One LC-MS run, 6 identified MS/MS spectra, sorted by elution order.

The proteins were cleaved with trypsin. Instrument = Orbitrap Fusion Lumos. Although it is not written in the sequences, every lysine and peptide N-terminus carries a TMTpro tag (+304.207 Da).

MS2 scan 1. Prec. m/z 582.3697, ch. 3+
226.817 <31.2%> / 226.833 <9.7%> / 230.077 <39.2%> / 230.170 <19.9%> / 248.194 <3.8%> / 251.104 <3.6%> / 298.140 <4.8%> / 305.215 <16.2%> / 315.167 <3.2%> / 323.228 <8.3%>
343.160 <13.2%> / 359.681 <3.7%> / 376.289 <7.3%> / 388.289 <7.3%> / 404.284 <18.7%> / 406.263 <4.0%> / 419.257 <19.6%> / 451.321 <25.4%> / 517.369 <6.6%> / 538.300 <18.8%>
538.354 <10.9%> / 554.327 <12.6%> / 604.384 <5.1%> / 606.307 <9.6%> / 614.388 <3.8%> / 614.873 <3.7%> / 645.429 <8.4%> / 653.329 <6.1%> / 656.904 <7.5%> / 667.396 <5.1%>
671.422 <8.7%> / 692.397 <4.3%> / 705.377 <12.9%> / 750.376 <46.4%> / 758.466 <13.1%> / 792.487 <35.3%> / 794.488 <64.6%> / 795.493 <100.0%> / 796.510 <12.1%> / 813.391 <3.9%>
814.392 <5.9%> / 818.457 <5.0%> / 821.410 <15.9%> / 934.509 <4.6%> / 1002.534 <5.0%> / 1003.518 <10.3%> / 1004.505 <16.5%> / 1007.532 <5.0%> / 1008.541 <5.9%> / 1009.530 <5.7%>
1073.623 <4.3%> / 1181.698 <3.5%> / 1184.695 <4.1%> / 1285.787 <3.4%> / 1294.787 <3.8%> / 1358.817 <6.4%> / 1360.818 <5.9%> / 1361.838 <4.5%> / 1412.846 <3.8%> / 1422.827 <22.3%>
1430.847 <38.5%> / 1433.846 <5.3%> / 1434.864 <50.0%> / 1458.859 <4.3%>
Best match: VLKEESK
Match confidence: very likely
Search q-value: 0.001; Measured neutral mass: 1744.087 Da
Explained peaks: 305.22 (cleaved tag); 376.29 (a1); 404.28 (b1); 451.32 (y1); 517.37 (b2); 538.35 (y2); 604.38 (b5++); 614.87 (y5++); 667.40 (y3); 671.42 (y6++); 1294.79 (b6)

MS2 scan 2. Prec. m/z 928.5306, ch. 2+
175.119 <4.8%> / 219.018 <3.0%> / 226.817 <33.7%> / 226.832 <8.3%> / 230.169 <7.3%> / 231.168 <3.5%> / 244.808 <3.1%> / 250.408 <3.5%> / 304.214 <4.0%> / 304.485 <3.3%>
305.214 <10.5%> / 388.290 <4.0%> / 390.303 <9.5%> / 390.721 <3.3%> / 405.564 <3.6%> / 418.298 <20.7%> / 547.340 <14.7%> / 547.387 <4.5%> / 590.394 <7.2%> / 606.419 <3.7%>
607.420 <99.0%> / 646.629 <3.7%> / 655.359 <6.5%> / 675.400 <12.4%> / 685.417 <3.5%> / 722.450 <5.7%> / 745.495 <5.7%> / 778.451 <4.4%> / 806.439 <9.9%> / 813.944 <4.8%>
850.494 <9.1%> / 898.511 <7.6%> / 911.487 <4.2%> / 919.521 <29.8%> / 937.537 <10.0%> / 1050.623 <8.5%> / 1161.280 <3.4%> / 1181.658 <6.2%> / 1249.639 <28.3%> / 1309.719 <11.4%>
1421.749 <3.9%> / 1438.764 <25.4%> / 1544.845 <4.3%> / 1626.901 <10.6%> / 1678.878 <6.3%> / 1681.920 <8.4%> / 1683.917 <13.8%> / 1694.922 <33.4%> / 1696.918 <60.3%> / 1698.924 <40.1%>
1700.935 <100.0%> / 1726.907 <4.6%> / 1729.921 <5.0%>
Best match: IEQMLSQDKR
Match confidence: near certain
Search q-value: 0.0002; Measured neutral mass: 1855.047 Da
Explained peaks: 175.12 (y1); 305.21 (cleaved tag); 390.30 (a1); 418.30 (b1); 547.34 (b2); 590.39 (y2-NH3); 607.42 (y2); 655.36 (y8++); 675.40 (b3); 722.45 (y3); 806.44 (b4); 919.52 (b5); 937.54 (y5); 1050.62 (y6); 1181.66 (y7); 1249.64 (b8); 1309.72 (y8); 1438.76 (y9)

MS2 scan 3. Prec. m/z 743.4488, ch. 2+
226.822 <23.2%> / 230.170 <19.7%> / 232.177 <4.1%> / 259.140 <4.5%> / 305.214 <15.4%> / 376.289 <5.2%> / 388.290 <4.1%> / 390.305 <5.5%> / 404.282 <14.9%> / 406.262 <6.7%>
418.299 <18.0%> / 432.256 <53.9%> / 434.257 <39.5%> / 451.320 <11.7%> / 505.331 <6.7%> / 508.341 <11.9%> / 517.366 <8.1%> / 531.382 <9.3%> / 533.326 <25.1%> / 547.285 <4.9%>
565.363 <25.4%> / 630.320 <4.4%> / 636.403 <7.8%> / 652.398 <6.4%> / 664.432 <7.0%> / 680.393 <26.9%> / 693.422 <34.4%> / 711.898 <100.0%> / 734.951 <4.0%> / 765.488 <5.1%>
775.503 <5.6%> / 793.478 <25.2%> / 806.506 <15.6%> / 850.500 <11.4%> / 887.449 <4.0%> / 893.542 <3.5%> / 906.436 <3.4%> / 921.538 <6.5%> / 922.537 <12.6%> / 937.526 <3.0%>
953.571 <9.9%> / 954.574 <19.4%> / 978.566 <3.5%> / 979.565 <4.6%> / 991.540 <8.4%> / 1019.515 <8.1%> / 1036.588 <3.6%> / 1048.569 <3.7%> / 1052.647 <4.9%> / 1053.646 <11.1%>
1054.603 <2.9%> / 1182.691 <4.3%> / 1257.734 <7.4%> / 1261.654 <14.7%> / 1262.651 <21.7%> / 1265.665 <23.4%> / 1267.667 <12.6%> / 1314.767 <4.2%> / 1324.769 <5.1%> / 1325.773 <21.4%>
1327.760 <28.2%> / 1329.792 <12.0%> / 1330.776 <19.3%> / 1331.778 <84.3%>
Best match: EVFLGAGGK
Match confidence: near certain
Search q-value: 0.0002; Measured neutral mass: 1484.883 Da
Explained peaks: 305.21 (cleaved tag); 406.26 (a1); 434.26 (b1); 451.32 (y1); 505.33 (a2); 508.34 (y2); 533.33 (b2); 565.36 (y3); 636.40 (y4); 652.40 (a3); 680.39 (b3); 693.42 (y5); 765.49 (a4); 793.48 (b4); 806.51 (y6); 850.50 (b5); 893.54 (a6); 921.54 (b6); 953.57 (y7); 978.57 (b7); 1052.65 (y8)

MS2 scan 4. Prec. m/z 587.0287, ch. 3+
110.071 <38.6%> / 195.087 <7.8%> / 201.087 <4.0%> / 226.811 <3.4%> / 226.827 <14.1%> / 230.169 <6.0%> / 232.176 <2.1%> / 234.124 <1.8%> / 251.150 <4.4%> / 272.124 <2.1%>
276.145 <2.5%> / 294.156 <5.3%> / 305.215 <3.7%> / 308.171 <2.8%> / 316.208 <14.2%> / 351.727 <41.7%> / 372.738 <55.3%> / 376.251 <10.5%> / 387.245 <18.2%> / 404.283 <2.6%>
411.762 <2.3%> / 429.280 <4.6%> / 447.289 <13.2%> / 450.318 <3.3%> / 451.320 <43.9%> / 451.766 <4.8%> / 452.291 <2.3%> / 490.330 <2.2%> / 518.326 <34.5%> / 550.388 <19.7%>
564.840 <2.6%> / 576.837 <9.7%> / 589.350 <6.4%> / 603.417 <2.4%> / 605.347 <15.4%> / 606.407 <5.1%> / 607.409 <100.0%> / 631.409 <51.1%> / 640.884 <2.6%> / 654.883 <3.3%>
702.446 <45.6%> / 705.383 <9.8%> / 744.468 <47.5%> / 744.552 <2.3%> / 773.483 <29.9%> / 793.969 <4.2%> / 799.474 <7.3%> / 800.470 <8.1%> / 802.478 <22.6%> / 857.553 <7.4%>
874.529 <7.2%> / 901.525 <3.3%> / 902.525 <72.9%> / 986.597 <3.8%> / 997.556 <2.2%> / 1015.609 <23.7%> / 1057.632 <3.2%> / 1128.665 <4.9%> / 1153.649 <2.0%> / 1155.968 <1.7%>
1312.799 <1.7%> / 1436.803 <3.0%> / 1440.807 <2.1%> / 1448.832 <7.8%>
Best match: AAALAAEIHGVK
Match confidence: near certain
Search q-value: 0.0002; Measured neutral mass: 1758.064 Da
Explained peaks: 110.07 (imm. H); 195.09 (int. HG); 201.09 (int. AE); 251.15 (int. IH); 272.12 (int. AAE); 294.16 (int. HGV); 305.22 (cleaved tag); 308.17 (int. IHG); 372.74 (y4++); 376.25 (b1); 429.28 (y5++); 447.29 (b2); 451.32 (y1); 490.33 (a3); 518.33 (b3); 550.39 (y2); 564.84 (y8++); 576.84 (b9++); 603.42 (a4); 605.35 (b10++); 607.41 (y3); 631.41 (b4); 654.88 (b11++); 702.45 (b5); 744.47 (y4); 773.48 (b6); 857.55 (y5); 874.53 (a7); 902.53 (b7); 986.60 (y6); 1015.61 (b8); 1057.63 (y7); 1128.67 (y8); 1312.80 (y10)

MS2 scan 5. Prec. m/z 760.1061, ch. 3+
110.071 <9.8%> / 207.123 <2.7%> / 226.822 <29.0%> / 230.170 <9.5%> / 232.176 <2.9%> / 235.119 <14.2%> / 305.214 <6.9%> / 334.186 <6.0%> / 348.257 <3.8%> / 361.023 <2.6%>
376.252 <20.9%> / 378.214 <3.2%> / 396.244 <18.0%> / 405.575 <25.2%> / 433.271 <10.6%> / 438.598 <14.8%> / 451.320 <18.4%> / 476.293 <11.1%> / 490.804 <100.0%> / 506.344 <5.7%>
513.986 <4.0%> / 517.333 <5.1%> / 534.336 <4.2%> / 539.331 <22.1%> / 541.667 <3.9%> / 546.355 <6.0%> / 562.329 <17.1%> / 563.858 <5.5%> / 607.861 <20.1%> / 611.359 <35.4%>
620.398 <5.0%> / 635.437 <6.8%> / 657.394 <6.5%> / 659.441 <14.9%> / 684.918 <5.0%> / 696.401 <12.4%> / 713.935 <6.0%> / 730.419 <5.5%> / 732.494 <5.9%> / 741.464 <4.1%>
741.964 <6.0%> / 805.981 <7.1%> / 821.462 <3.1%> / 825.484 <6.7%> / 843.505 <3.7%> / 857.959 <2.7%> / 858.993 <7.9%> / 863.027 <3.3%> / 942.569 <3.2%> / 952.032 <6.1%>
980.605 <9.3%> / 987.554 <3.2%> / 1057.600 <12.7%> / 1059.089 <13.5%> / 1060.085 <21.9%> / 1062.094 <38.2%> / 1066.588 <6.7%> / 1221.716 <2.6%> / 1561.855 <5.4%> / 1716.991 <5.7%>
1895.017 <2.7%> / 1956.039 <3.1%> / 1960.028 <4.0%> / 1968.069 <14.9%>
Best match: AWPALVDERDSVAIK
Match confidence: near certain
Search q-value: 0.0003; Measured neutral mass: 2277.296 Da
Explained peaks: 305.21 (cleaved tag); 348.26 (a1); 376.25 (b1); 451.32 (y1); 534.34 (a2); 562.33 (b2); 611.36 (y8++); 635.44 (y3); 730.42 (b4); 843.51 (b5); 857.96 (b13++); 858.99 (y13++); 942.57 (b6); 952.03 (y14++); 1057.60 (b7); 1221.72 (y8); 1716.99 (y13)

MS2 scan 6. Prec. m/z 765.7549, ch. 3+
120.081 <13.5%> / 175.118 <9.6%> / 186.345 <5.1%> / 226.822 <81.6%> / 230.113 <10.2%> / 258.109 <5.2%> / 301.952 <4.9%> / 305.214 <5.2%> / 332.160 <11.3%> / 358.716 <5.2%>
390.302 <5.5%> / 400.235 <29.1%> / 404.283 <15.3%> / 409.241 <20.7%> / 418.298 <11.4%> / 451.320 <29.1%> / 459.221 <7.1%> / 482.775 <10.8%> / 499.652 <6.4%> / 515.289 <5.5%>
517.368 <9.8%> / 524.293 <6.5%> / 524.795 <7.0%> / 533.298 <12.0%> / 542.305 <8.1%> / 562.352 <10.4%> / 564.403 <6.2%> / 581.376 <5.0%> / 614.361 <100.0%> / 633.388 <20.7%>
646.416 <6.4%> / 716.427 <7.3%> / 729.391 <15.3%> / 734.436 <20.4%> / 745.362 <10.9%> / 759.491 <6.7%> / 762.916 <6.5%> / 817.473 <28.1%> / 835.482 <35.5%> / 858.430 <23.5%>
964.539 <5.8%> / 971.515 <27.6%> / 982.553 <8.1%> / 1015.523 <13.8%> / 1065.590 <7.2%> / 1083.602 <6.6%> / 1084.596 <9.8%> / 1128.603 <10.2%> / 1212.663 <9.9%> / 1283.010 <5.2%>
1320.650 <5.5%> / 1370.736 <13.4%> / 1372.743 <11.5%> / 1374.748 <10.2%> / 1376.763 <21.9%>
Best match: IGSATTFTQLIEDPITQR
Match confidence: near certain
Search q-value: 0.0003; Measured neutral mass: 2294.243 Da
Explained peaks: 120.08 (imm. F); 175.12 (y1); 230.11 (int. TQ); 305.21 (cleaved tag); 390.30 (a1); 418.30 (b1); 562.35 (b3); 614.36 (y5); 633.39 (b4); 716.43 (b5-H2O); 729.39 (y6); 734.44 (b5); 817.47 (b6-H2O); 835.48 (b6); 858.43 (y7); 964.54 (b7-H2O); 971.52 (y8); 982.55 (b7); 1065.59 (b8-H2O); 1083.60 (b8); 1084.60 (y9); 1212.66 (y10)